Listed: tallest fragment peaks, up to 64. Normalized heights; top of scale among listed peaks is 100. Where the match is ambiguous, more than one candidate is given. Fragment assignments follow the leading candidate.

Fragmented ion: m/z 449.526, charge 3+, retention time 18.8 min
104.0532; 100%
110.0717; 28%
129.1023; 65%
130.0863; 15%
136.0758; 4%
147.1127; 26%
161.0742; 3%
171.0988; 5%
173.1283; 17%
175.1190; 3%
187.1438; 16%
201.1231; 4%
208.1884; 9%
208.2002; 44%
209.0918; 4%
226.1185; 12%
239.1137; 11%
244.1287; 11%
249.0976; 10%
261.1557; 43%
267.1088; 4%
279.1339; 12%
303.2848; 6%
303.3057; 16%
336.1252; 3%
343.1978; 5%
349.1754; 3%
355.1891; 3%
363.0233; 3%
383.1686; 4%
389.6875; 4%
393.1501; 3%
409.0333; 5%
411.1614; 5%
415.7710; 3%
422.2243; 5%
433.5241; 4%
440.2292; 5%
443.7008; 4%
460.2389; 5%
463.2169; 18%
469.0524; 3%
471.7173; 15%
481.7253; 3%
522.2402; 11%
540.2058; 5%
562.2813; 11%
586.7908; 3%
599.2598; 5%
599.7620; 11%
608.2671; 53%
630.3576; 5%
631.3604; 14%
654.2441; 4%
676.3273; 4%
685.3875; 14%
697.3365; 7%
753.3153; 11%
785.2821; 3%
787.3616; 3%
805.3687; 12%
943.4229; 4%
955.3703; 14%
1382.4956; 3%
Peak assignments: y(1) at 147.1127, y(2) at 261.1557, y(4) at 463.2169, y(5) at 562.2813, y(6) at 676.3273, y(7) at 805.3687, y(8)^2 at 471.7173, y(9)^2 at 522.2402, y(11)^2 at 608.2671, b(6)^2 at 336.1252, b(7) at 785.2821, b(7)^2 at 393.1501, y(1)-18 at 129.1023, y(1)-17 at 130.0863, y(2)-17 at 244.1287, y(7)-18 at 787.3616, y(11)-18^2 at 599.2598, y(11)-17^2 at 599.7620, a(2) at 161.0742, internal-TH at 239.1137, internal-HQ[+0.9840] at 267.1088, internal-GDTH at 411.1614, M immonium at 104.0532, H immonium at 110.0717
Rank 1: MGDTHQ[+0.9840]NVSDNK, fairly confident
PTMs: deamidation on Q6; Formula: C52H83N17O23S; Theoretical neutral mass: 1345.5568 Da; Explained intensity: 60%; Bond coverage: 9 of 11; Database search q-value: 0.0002; Protein's organism: Mus musculus; Residues the ladder does not order: G2-D3, S9-D10

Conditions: Organism: Mus musculus. Conditions of this sample: strain: TSGFP trophoblast stem cell line; material: trophoblast stem cells; genotype: Tbl1x-3xFlag overexpression; treatment: PD0325901; dose: 3 µM; extract: anti-FLAG co-immunoprecipitation of nuclear extract, on-bead digest; method: Q Exactive HF. Enzyme: trypsin. Fragment ions were generated by HCD.